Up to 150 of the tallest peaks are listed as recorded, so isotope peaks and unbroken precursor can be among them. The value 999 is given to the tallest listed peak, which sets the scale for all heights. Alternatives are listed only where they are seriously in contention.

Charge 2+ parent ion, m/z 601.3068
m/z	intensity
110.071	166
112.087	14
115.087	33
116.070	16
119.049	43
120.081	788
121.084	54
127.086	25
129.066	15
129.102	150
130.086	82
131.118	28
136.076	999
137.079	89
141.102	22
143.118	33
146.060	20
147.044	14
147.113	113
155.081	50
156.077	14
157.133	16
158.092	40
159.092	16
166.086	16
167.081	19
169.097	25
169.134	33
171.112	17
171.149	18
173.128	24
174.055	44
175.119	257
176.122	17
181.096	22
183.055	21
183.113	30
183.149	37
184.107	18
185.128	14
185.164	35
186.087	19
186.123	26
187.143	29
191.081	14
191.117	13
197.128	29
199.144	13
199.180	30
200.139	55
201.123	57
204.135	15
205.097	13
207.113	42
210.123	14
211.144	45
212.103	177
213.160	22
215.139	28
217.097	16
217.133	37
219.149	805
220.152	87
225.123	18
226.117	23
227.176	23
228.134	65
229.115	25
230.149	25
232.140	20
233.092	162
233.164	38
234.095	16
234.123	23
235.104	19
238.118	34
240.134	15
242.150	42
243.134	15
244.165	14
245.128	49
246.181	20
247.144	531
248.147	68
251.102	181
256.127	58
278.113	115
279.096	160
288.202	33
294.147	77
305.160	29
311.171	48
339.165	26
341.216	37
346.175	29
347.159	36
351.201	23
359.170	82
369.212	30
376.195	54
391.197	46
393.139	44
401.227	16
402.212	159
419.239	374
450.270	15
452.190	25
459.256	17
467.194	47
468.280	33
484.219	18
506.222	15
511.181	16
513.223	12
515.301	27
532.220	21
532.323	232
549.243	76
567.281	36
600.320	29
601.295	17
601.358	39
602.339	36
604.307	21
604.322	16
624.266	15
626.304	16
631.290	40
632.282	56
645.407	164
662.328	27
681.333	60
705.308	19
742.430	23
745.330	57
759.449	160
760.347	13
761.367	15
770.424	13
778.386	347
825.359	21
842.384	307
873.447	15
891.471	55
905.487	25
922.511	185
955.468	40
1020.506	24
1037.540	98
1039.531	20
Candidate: VFLPNFW(+3.99)M(+15.99)K
Certainty: 0.90
Lower-ranked matches: n/a
Modified residues: oxidation to kynurenine on W7 and oxidation on M8
Monoisotopic mass: 1200.6002 Da
Share of listed intensity explained: 38%
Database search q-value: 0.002
Residues whose order the peaks leave open: V1-F2
Peaks accounted for:
imm. F 120.08
imm. F iso1 121.08
y1-H2O 129.10
y1-NH3 130.09
y1 147.11
imm. W 159.09
a2 219.15
a2 iso1 220.15
y2-CH4SO 230.15
b2 247.14
b2 iso1 248.15
y2 294.15
internal-PNF 359.17
internal-NFW(+3.99) 452.19
y3-NH3 467.19
y3 484.22
internal-PNFW(+3.99) 549.24
y4 631.29
y5-CH4SO 681.33
y5 745.33
y6-CH4SO 778.39
y6-NH3 825.36
y6 842.38
y7-CH4SO 891.47
y7 955.47
Probable second peptide in the scan: YDYNLLPFR (2+, m/z 600.81): y1 175.12, b2 279.10, y3 419.24, y4 532.32, y5 645.41, y6 759.45, y7 922.51, y8 1037.54

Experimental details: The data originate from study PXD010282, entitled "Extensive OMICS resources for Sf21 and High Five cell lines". Species listed for the study: Spodoptera frugiperda and Trichoplusia ni. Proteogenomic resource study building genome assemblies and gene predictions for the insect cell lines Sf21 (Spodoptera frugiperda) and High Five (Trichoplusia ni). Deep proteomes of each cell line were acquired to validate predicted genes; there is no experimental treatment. Conditions of this sample: strain: Sf21; material: cells; extract: tryptic peptides, high pH reversed-phase prefractionated; method: MaxQuant Andromeda peak list, HCD FTMS. Digestion of the proteins employed trypsin. Processing: isotope clusters collapsed and converted to charge 1; other peaks left as measured.